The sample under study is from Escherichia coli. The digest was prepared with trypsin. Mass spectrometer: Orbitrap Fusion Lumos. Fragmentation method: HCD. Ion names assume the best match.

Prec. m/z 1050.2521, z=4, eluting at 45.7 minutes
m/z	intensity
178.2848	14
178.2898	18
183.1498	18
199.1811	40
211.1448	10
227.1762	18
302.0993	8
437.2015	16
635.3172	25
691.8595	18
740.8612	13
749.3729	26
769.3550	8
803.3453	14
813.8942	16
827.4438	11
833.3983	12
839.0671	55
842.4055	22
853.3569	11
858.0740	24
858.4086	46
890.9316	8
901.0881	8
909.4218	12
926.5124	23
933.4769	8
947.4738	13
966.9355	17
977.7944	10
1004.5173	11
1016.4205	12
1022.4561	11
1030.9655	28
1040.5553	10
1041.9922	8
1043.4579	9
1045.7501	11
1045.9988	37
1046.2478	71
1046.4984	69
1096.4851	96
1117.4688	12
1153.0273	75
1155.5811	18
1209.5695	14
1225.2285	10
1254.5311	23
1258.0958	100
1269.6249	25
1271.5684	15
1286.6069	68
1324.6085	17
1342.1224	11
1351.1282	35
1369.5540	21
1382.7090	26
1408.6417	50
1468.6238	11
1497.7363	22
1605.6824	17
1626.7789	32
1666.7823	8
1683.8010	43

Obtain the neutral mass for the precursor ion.
4196.979 Da, where the mass equals 4 times (m/z − 1.00728).

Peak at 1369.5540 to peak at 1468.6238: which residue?
The two peaks differ by 99.0698; this matches valine (V), residue mass 99.0684.

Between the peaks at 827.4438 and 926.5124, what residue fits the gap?
A difference of 99.0686 is observed; it matches valine (V), residue mass 99.0684.

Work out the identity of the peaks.
1258.0958 is y21++, 1096.4851 is y18++, 1153.0273 is y19++, 1046.2478 is p-NH3++++ isotope, 1046.4984 is p-NH3++++ 2nd isotope, 1286.6069 is y22++, 839.0671 is y21+++, 1408.6417 is y24++, 858.4086 is y22+++ isotope, 1683.8010 is b16, 199.1811 is a2, 1045.9988 is p-NH3++++, 1351.1282 is y23++, 1626.7789 is b15, 1030.9655 is y17++, 749.3729 is b14++, 1382.7090 is b13, 1269.6249 is b12, 635.3172 is b12++, 858.0740 is y22+++, 926.5124 is b9, 1254.5311 is y10, 842.4055 is b16++, 1497.7363 is b14, 1369.5540 is y11, 1155.5811 is b11, 227.1762 is b2, 183.1498 is int(PI-CO), 691.8595 is b13++, 966.9355 is y16++, 1324.6085 is y35+++, 1605.6824 is y13, 437.2015 is y3, 813.8942 is b15++, 1209.5695 is y20++, 803.3453 is y13++, 740.8612 is b14-NH3++, 947.4738 is b18++, 833.3983 is b16-H2O++, 1117.4688 is y9, 909.4218 is y15++, 1016.4205 is y8, 1342.1224 is y23-H2O++, 1045.7501 is p-H2O++++, 853.3569 is y7, 1022.4561 is y17-NH3++, 1468.6238 is y12, 827.4438 is b8, 211.1448 is int(PI), 1040.5553 is b10, 901.0881 is y23+++, 890.9316 is b17++, 302.0993 is int(DEG), 1666.7823 is b16-NH3

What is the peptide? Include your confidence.
IIGATAHYVNDNLDEGPIIMQDVIHVDHTYTAEDMMR
Assignment confidence: 99%